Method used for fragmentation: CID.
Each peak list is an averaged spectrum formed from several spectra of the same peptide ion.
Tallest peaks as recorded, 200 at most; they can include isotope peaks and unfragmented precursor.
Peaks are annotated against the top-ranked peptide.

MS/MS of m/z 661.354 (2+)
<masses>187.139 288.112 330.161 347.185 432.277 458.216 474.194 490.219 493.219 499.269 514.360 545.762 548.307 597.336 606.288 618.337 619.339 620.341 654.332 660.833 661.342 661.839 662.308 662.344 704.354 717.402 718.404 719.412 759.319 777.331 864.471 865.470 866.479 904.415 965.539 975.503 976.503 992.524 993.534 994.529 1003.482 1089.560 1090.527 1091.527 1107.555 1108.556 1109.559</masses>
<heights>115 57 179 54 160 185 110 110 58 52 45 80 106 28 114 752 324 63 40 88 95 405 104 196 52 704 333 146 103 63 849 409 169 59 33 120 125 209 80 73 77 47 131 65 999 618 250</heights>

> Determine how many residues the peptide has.
Its length is 12 residues.

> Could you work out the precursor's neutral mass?
Neutral mass: 1320.693 Da; formula: (m/z − 1.00728) × 2.

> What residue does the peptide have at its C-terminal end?
That is lysine (K).

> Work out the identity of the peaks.
y4	432.28
y6	618.34
y7	717.40
y8	864.47
y9	992.52
y10	1107.56
b3	330.16
b4	458.22
b6	704.35
y9-17	975.50
y10-18	1089.56
y10-17	1090.53
y10-17(2+)	545.76
a2	187.14
precursor(2+)	661.34
internal ADT	288.11
internal DQFV	490.22
y6 M+1	619.34
y6 M+2	620.34
y7 M+1	718.40
y7 M+2	719.41
y8 M+1	865.47
y8 M+2	866.48
y9-17 M+1	976.50
y9 M+1	993.53
y9 M+2	994.53
y10-17 M+1	1091.53
y10 M+1	1108.56
y10 M+2	1109.56

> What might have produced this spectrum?
* TIDQFVADTIAK (high)

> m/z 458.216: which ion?
Ion b4 is the peak at m/z 458.216: the first 4 residues (TIDQ), charge 1+.

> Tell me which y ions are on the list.
y4, y6, y7, y8, y9 and y10.